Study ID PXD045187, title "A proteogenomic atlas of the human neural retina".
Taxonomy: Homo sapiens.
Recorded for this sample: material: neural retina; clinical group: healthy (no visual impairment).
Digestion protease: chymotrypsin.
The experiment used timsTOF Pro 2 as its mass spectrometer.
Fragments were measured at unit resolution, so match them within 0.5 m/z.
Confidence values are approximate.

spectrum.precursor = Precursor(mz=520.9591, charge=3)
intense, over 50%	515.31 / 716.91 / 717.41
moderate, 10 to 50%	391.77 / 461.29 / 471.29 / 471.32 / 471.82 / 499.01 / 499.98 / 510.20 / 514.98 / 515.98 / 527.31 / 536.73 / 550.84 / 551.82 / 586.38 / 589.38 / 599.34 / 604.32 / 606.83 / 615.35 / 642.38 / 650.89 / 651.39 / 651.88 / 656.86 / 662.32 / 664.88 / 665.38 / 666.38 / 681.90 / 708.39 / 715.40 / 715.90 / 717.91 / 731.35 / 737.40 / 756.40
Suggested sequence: KMEVDQLKKEVTL [0.99]
Elemental formula: C68H121N17O22S
Monoisotopic mass: 1559.8593 Da
Bond coverage: 8 of 12
From protein: Guanine nucleotide-binding protein G(T) subunit gamma-T1 (GNGT1, P63211)
Position in protein: 16-28
Order taken from the database: E3-Q6, L7-K8
Fragment annotation: 515.31 is precursor-18^3; 716.91 is y12^2; 651.39 is y11^2; 664.88 is b11^2; 589.38 is y5; 615.35 is b10^2; 731.35 is b6; 715.40 is b12^2; 461.29 is y4; 550.84 is b9^2